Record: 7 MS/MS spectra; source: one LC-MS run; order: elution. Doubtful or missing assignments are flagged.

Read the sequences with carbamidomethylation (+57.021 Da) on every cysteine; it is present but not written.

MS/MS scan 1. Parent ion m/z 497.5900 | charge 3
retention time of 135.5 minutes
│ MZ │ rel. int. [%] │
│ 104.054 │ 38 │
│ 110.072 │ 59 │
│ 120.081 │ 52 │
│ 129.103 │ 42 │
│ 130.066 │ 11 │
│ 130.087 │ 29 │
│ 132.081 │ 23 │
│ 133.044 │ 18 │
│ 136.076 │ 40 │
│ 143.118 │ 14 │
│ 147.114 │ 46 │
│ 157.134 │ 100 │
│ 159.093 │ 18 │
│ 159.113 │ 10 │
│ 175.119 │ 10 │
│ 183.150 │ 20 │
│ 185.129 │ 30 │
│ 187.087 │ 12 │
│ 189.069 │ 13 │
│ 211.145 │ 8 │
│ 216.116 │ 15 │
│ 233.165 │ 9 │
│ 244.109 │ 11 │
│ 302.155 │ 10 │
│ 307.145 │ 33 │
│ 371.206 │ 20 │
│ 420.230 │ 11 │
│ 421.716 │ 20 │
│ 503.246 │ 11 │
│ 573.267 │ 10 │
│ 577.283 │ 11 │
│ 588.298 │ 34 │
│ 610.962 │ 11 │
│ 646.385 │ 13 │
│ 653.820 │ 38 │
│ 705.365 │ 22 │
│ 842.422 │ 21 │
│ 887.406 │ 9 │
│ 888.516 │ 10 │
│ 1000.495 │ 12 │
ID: ALMGLYHGQ[Deamidated]VLCK (99%)
Calculated monoisotopic mass: 1489.7421 Da | Protein's organism: Homo sapiens
Matched peaks: immonium M = 104.054; immonium H = 110.072; y1-18 = 129.103; y1-17 = 130.087; immonium C(cam) = 133.044; immonium Y = 136.076; y1 = 147.114; a2 = 157.134; b2 = 185.129; internal MG = 189.069; internal LMG = 302.155; y2 = 307.145; y3 = 420.230; y7(2+) = 421.716; y8(2+) = 503.246; y10(2+) = 588.298; y11(2+) = 653.820; y6 = 705.365; y7 = 842.422

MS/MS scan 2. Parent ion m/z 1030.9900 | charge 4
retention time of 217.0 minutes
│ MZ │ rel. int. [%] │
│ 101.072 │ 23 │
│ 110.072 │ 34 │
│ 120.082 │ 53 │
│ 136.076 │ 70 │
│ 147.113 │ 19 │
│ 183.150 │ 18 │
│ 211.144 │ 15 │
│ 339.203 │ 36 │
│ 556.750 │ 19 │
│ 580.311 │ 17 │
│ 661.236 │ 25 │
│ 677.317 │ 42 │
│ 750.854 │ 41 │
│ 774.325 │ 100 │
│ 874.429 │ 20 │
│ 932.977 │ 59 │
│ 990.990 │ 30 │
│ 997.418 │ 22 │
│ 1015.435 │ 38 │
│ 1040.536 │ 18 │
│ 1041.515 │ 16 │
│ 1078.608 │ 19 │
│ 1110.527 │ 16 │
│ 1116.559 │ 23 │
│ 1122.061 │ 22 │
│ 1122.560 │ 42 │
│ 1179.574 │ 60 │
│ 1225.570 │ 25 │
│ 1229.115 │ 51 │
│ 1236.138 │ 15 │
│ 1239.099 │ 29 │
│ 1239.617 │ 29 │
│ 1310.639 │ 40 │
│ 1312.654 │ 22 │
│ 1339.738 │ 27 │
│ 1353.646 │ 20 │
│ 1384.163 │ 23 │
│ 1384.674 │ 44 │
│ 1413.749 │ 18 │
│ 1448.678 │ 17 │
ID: YDNMHIPGSPLQFYVDYVNCGHVTAYGPGLTHGVVNK isolated at M+1 (90%)
Calculated monoisotopic mass: 4118.9407 Da | Protein's organism: Homo sapiens
Matched peaks: immonium Q = 101.072; immonium H = 110.072; immonium F = 120.082; immonium Y = 136.076; y1 = 147.113; internal IP-28 = 183.150; internal IP = 211.144; internal PLQ = 339.203; b10(2+) = 556.750; internal PGSPLQ = 580.311; b5 = 661.236; b12(2+) = 677.317; b13(2+) = 750.854; b6 = 774.325; y19(2+) = 990.990; b9-18 = 997.418; b9 = 1015.435; y20(2+) = 1040.536; y11 = 1078.608; y21(2+) = 1122.061; y21(2+)+i = 1122.560; y22(2+) = 1179.574; b11 = 1225.570; y23(2+) = 1229.115; y24(2+) = 1310.639; b12 = 1353.646; y25(2+) = 1384.163; y25(2+)+i = 1384.674; y14 = 1413.749

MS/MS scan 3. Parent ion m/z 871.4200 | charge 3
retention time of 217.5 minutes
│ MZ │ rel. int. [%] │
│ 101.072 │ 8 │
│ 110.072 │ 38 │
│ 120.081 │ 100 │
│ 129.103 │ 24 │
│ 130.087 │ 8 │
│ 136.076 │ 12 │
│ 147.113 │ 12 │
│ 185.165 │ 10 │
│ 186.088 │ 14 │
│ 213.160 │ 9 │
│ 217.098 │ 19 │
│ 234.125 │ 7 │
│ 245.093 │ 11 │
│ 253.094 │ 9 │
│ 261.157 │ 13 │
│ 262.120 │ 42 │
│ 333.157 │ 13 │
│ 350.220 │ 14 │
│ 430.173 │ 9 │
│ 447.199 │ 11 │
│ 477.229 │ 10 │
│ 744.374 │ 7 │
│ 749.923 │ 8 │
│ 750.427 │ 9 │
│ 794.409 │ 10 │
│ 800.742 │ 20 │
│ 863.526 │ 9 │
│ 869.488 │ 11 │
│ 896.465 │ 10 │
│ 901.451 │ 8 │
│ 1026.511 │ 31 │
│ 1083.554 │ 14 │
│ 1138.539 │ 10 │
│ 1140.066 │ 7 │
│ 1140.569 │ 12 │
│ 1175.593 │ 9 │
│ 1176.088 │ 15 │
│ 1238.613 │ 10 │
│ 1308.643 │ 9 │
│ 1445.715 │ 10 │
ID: FNANISYSGVLHAVTQDGLFSENK isolated at M+1 (55%); FNAN[Deamidated]ISYSGVLHAVTQDGLFSENK (30%)
Protein's organism: Homo sapiens
Matched peaks for the leading candidate: immonium Q = 101.072; immonium H = 110.072; immonium F = 120.081; y1-18 = 129.103; y1-17 = 130.087; immonium Y = 136.076; y1 = 147.113; internal VL-28 = 185.165; internal NA = 186.088; internal VL = 213.160; a2 = 234.125; b2-17 = 245.093; y2 = 261.157; b2 = 262.120; b3 = 333.157; internal VLH = 350.220; b4-17 = 430.173; b4 = 447.199; y4 = 477.229; y7 = 794.409; y17(2+) = 901.451; y19(2+) = 1026.511; y10 = 1138.539; y21(2+) = 1140.066; y21(2+)+i = 1140.569; y22(2+) = 1175.593; b22(2+) = 1176.088; y12 = 1308.643; y13 = 1445.715

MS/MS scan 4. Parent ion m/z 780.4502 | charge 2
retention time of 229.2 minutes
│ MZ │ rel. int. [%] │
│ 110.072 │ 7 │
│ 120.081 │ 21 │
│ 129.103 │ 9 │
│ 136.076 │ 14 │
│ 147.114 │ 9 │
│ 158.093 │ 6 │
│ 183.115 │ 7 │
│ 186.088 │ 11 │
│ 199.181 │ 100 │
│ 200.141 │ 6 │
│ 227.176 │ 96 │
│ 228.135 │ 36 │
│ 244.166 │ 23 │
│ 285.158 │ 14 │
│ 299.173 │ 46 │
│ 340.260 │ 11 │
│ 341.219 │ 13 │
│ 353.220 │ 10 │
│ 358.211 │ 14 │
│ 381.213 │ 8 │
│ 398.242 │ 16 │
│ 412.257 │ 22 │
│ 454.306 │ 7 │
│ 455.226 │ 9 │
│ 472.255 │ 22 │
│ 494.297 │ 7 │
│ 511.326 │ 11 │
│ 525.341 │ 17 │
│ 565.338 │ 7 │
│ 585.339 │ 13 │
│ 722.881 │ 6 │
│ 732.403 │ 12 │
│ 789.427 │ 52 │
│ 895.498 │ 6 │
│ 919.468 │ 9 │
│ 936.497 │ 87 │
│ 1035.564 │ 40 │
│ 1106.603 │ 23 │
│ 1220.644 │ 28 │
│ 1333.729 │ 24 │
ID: IILNAVFGFINNPK (99%)
Calculated monoisotopic mass: 1558.8871 Da | Protein's organism: Homo sapiens
Matched peaks: immonium F = 120.081; y1-18 = 129.103; y1 = 147.114; internal NA-28 = 158.093; internal NA = 186.088; a2 = 199.181; internal LN-28 = 200.141; b2 = 227.176; internal LN = 228.135; y2 = 244.166; internal NAV = 285.158; internal LNA = 299.173; b3 = 340.260; internal ILN = 341.219; y3 = 358.211; internal LNAV = 398.242; internal ILNA = 412.257; b4 = 454.306; y4-17 = 455.226; y4 = 472.255; b5 = 525.341; y5 = 585.339; y6 = 732.403; y7 = 789.427; y8-17 = 919.468; y8 = 936.497; y9 = 1035.564; y10 = 1106.603; y11 = 1220.644; y12 = 1333.729

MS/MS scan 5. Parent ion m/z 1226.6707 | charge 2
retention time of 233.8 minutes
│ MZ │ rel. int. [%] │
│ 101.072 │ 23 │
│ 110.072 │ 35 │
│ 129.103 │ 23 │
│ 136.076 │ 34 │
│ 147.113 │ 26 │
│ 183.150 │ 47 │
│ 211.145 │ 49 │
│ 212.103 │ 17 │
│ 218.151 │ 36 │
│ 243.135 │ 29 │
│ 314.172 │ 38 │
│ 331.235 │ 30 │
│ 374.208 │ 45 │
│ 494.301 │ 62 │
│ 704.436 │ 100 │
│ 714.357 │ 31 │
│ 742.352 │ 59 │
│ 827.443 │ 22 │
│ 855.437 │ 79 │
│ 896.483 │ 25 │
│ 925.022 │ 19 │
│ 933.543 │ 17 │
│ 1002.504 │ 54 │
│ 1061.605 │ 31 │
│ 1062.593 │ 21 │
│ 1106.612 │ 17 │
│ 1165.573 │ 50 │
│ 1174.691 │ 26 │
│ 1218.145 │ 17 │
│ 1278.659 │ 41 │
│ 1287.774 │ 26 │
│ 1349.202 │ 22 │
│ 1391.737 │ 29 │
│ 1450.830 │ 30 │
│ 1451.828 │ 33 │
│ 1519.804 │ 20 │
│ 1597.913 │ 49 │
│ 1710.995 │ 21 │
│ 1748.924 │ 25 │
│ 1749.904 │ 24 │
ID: LEAYQHLFYLLQTQPIYLAK (99%)
Calculated monoisotopic mass: 2451.3202 Da | Protein's organism: Homo sapiens
Matched peaks: immonium Q = 101.072; immonium H = 110.072; y1-18 = 129.103; immonium Y = 136.076; y1 = 147.113; internal PI-28 = 183.150; internal PI = 211.145; y2 = 218.151; b2 = 243.135; b3 = 314.172; y3 = 331.235; internal PIY = 374.208; y4 = 494.301; y6 = 704.436; a6 = 714.357; b6 = 742.352; a7 = 827.443; b7 = 855.437; y8 = 933.543; b8 = 1002.504; y9 = 1061.605; b9 = 1165.573; y10 = 1174.691; precursor-17(2+) = 1218.145; b10 = 1278.659; y11 = 1287.774; b11 = 1391.737; y12 = 1450.830; y12+i = 1451.828; b12 = 1519.804; y13 = 1597.913; y14 = 1710.995; b14 = 1748.924

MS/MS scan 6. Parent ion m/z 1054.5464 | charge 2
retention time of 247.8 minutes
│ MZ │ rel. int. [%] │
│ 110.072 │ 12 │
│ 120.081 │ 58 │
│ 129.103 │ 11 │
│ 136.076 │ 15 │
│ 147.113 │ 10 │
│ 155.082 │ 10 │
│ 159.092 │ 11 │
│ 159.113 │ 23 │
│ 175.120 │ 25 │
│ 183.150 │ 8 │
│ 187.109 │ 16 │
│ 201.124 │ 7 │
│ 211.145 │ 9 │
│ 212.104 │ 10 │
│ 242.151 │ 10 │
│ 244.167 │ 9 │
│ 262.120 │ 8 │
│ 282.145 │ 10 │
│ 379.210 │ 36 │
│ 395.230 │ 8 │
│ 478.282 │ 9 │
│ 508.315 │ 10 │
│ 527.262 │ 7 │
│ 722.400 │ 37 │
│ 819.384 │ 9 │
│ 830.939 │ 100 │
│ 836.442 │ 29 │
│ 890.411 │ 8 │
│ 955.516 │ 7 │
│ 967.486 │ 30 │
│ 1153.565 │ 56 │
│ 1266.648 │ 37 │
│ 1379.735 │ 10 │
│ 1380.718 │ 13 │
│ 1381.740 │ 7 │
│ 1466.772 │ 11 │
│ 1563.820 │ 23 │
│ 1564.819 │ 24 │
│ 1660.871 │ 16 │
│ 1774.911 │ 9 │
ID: SVFGGPPSLLWMNPFVGFR (99%)
Calculated monoisotopic mass: 2107.0713 Da | Protein's organism: Homo sapiens
Matched peaks: immonium F = 120.081; internal GP = 155.082; immonium W = 159.092; a2 = 159.113; y1 = 175.120; b2 = 187.109; internal SL = 201.124; internal NP = 212.104; internal FGG = 262.120; internal PPS = 282.145; y3 = 379.210; internal PPSL = 395.230; y4 = 478.282; internal PPSLL = 508.315; b6-18 = 527.262; y6 = 722.400; y14(2+) = 830.939; y7 = 836.442; y8 = 967.486; y9 = 1153.565; y10 = 1266.648; y11 = 1379.735; y12 = 1466.772; y13 = 1563.820; y13+i = 1564.819; y14 = 1660.871; y16 = 1774.911

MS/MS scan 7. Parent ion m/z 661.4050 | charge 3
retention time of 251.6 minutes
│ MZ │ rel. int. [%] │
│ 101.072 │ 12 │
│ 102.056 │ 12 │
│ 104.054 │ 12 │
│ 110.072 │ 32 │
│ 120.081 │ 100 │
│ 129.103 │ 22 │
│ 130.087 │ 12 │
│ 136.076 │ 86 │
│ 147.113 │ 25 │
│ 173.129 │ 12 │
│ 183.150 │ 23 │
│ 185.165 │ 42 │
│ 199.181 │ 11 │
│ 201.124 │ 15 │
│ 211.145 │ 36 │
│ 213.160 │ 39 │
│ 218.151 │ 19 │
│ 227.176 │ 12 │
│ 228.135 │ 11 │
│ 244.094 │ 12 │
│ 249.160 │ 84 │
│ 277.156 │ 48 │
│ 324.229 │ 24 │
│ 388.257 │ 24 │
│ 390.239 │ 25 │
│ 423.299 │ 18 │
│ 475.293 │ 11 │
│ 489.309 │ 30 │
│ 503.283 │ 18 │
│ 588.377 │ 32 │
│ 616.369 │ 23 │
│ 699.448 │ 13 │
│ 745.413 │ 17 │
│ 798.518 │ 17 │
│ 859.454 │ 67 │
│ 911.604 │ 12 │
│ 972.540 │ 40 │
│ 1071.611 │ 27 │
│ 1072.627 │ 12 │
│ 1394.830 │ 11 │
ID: YILVVPLIVINELDGLAK (99%)
Calculated monoisotopic mass: 1981.1864 Da | Protein's organism: Homo sapiens
Matched peaks: immonium E = 102.056; y1-18 = 129.103; y1-17 = 130.087; immonium Y = 136.076; y1 = 147.113; internal PL-28 = 183.150; internal LV-28 = 185.165; internal IL-28 = 199.181; y2-17 = 201.124; internal PL = 211.145; internal LV = 213.160; y2 = 218.151; internal IL = 227.176; internal IN = 228.135; internal NE = 244.094; a2 = 249.160; b2 = 277.156; internal PLI = 324.229; y4 = 388.257; b3 = 390.239; internal VPLI = 423.299; b4 = 489.309; y5 = 503.283; b5 = 588.377; y6 = 616.369; y7 = 745.413; b7 = 798.518; y8 = 859.454; b8 = 911.604; y9 = 972.540; y10 = 1071.611; y13 = 1394.830

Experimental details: Source organism: Homo sapiens. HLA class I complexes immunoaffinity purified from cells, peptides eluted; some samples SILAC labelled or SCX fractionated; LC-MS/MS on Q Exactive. Fragmentation type: HCD.